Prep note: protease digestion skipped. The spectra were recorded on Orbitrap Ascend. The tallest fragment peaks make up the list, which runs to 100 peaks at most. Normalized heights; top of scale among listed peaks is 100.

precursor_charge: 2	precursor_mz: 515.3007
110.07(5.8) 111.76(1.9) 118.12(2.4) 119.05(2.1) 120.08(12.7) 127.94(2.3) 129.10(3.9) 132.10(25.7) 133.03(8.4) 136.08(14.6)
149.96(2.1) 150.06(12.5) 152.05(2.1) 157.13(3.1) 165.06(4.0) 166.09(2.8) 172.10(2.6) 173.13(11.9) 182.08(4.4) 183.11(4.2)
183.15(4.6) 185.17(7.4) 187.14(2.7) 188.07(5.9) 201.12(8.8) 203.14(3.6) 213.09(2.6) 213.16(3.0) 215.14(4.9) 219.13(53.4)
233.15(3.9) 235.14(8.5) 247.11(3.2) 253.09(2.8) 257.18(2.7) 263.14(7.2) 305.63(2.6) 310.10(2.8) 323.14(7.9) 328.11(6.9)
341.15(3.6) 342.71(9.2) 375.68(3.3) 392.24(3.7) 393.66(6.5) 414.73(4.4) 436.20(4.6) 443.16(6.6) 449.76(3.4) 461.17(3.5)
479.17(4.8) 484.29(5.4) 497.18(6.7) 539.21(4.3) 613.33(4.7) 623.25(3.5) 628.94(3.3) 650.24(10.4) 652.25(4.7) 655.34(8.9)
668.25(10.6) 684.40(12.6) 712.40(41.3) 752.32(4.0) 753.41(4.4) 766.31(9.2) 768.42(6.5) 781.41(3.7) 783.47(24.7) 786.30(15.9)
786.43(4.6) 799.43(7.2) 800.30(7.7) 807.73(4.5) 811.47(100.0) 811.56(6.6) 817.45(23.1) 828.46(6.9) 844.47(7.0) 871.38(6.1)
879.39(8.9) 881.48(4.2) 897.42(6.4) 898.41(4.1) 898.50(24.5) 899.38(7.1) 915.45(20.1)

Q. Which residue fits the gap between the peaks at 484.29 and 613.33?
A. Observed 129.04, residue mass 129.04, matched to glutamate (E).

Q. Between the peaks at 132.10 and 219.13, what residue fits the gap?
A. The gap equals 87.03 and corresponds to serine (S), which has a residue mass of 87.03.

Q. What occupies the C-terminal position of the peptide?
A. Leucine or isoleucine [L/I].

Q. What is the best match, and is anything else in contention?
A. LVDREVVSL
Reliability: very high, 99%
Not ruled out: none close

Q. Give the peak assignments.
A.
132.10 → y1+
185.17 → a2+
201.12 → y2-H2O+
213.16 → b2+
219.13 → y2+
342.71 → y6-H2O++
449.76 → b8++
484.29 → b4+
613.33 → b5+
684.40 → y6-H2O+
712.40 → b6+
783.47 → a7+
799.43 → y7-H2O+
811.47 → b7+
817.45 → y7+
881.48 → b8-NH3+
898.50 → b8+